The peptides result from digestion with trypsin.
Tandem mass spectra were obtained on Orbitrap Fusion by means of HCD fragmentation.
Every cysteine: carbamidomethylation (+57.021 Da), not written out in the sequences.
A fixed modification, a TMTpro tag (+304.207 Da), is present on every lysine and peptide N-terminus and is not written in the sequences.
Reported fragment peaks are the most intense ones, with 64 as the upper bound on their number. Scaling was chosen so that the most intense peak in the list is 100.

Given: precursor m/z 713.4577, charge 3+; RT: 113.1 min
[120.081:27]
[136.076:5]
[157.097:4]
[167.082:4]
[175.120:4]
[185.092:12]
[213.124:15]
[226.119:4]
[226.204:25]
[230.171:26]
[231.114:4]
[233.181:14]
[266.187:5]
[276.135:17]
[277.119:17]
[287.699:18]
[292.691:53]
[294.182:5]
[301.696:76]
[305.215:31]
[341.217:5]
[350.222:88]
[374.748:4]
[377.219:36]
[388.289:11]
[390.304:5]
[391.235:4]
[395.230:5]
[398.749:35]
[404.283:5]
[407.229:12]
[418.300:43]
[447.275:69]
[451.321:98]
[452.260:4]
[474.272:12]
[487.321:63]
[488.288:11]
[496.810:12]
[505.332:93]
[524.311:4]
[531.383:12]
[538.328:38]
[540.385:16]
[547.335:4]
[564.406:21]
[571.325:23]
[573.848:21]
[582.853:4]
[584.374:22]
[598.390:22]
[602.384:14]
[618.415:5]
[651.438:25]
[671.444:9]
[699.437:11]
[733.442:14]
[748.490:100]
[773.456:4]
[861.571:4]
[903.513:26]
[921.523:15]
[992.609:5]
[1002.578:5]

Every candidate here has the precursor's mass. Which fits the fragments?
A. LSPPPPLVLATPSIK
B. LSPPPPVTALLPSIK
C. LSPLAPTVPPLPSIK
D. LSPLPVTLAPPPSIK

B, which is LSPPPPVTALLPSIK. Compare the matched b and y ions: 9 for A, 11 for B, 9 for C and 8 for D.

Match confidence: almost certain, 99%
Fragment assignments: internal PPV at 294.182 | tag ion at 305.215 | y(4)^2 at 374.748 | a(1) at 390.304 | internal PPPV at 391.235 | internal PPVT at 395.230 | b(1) at 418.300 | y(1) at 451.321 | b(2)-H2O at 487.321 | internal PPPPV at 488.288 | b(2) at 505.332 | y(2) at 564.406 | b(3)-H2O at 584.374 | b(3) at 602.384 | y(3) at 651.438 | a(4) at 671.444 | b(4) at 699.437 | y(4) at 748.490 | y(5) at 861.571 | b(7) at 992.609